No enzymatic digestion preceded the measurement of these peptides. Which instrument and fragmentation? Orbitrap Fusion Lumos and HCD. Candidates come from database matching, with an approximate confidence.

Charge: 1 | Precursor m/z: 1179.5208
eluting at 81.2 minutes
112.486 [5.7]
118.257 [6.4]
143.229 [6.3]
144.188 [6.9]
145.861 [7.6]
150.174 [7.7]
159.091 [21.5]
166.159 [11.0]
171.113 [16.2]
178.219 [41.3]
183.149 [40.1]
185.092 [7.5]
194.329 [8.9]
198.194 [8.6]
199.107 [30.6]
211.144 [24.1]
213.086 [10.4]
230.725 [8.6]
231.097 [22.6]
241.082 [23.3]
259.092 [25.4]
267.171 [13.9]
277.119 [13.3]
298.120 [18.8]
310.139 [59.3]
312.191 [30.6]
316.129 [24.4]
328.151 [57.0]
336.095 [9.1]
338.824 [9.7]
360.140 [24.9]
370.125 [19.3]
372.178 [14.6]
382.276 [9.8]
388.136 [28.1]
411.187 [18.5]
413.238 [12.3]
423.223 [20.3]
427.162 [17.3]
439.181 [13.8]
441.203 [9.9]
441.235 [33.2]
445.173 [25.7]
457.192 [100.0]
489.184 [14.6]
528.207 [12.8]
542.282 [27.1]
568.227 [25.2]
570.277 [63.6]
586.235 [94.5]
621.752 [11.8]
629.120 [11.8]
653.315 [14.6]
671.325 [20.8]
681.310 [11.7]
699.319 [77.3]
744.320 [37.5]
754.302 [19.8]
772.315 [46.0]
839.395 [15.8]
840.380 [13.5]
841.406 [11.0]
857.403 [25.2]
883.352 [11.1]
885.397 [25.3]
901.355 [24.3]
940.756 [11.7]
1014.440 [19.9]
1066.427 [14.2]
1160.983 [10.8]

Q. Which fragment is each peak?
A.
| m/z | ion |
|---|---|
| 1066.427 | y8 |
| 211.144 | b2 +LP |
| 312.191 | b3 +T |
| 441.235 | b4 +E |
| 570.277 | b5 +E |
| 699.319 | b6 +E |
| 885.397 | b7 +W |
| 1014.440 | b8 +E |
| 277.119 | y2-H2O |
| 423.223 | b4-H2O |
| 681.310 | b6-H2O |
| 183.149 | a2 |
| 413.238 | a4 |
| 542.282 | a5 |
| 671.325 | a6 |
| 857.403 | a7 |
| 310.139 | int. PTE-H2O |
| 328.151 | int. PTE |
| 360.140 | int. TEE |
| 370.125 | int. EEE-H2O |
| 388.136 | int. EEE |
| 427.162 | int. EEW-H2O |
| 445.173 | int. EEW |
| 457.192 | int. PTEE |
| 489.184 | int. TEEE |
| 586.235 | int. PTEEE |
| 772.315 | int. PTEEEW |
| 159.091 | immonium W |

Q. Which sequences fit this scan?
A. LPTEEEWEF
Assignment confidence: 99%

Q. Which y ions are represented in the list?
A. y8.